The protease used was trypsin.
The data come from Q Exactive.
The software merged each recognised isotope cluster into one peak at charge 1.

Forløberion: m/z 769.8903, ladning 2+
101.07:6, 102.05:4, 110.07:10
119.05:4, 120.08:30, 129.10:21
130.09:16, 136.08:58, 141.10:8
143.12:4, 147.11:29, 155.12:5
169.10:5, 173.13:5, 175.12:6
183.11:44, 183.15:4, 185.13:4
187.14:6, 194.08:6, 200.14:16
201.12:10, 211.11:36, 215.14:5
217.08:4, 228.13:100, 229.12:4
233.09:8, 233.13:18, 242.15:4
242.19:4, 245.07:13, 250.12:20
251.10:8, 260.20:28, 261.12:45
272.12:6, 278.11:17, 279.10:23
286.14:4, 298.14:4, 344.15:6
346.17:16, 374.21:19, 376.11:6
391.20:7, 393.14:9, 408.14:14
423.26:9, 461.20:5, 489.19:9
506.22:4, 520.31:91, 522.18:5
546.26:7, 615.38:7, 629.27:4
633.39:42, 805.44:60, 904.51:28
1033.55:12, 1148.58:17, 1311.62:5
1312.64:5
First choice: LNYDEVGDLPYIK [secure, 99%]
Theoretical neutral mass: 1537.7664 Da
Mass error: -0.2 ppm
Explained intensity: 78%
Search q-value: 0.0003
Neutral mass: 1537.766 Da
Ion assignments:
* 147.11 = y1
* 260.20 = y2
* 423.26 = y3
* 520.31 = y4
* 633.39 = y5
* 805.44 = y7
* 904.51 = y8
* 1033.55 = y9
* 1148.58 = y10
* 228.13 = b2
* 391.20 = b3
* 506.22 = b4
* 129.10 = y1-H2O
* 130.09 = y1-NH3
* 242.19 = y2-H2O
* 211.11 = b2-NH3
* 200.14 = a2
* 201.12 = int(EV-CO)
* 217.08 = int(DE-CO)
* 229.12 = int(EV)
* 233.13 = int(PY-CO)
* 245.07 = int(DE)
* 250.12 = int(NY-CO)
* 251.10 = int(YD-CO)
* 261.12 = int(PY)
* 272.12 = int(VGD)
* 278.11 = int(NY)
* 279.10 = int(YD)
* 286.14 = int(EVG)
* 344.15 = int(DEV)
* 374.21 = int(LPY)
* 393.14 = int(NYD)
* 408.14 = int(YDE)
* 522.18 = int(NYDE)
* 102.05 = E immonium
* 136.08 = Y immonium